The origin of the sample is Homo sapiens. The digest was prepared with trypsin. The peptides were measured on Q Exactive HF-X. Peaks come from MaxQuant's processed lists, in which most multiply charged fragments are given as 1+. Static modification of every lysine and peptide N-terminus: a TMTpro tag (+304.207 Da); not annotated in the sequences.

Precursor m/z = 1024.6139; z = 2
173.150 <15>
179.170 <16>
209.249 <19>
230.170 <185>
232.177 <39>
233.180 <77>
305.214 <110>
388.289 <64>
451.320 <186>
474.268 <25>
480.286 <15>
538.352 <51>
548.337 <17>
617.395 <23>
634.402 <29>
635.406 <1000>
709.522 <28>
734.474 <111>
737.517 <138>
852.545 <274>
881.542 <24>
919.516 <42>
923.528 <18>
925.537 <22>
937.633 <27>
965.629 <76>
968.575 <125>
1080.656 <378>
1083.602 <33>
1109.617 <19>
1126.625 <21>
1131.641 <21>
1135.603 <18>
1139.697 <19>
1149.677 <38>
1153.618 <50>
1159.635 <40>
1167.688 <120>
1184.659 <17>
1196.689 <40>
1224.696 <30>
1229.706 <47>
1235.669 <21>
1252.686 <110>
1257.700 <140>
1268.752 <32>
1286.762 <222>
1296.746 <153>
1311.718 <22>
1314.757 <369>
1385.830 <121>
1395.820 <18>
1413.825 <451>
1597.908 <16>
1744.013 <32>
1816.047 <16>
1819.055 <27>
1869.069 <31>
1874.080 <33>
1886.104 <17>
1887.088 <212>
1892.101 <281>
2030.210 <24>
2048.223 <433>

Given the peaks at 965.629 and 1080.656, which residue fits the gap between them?
Observed 115.027, residue mass 115.027, matched to aspartate (D).

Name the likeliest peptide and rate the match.
- KDIDSFVPSK: secure, 99%

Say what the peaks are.
intact tag 305.214 | y1 451.320 | y2 538.352 | y3-H2O 617.395 | y3 635.406 | a1 709.522 | y4 734.474 | b1 737.517 | b2 852.545 | y5 881.542 | a3 937.633 | b3 965.629 | y6 968.575 | b4 1080.656 | y7 1083.602 | a5 1139.697 | b5-H2O 1149.677 | b5 1167.688 | y8 1196.689 | a6 1286.762 | b6-H2O 1296.746 | y9 1311.718 | b6 1314.757 | a7 1385.830 | b7-H2O 1395.820 | b7 1413.825 | b9 1597.908 | parent 2048.223

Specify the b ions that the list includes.
b1, b2, b3, b4, b5, b6, b7 and b9.

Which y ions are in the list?
y1, y2, y3, y4, y5, y6, y7, y8 and y9.

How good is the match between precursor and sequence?
The m/z calculates to 1024.6140, so the error is -0.1 ppm.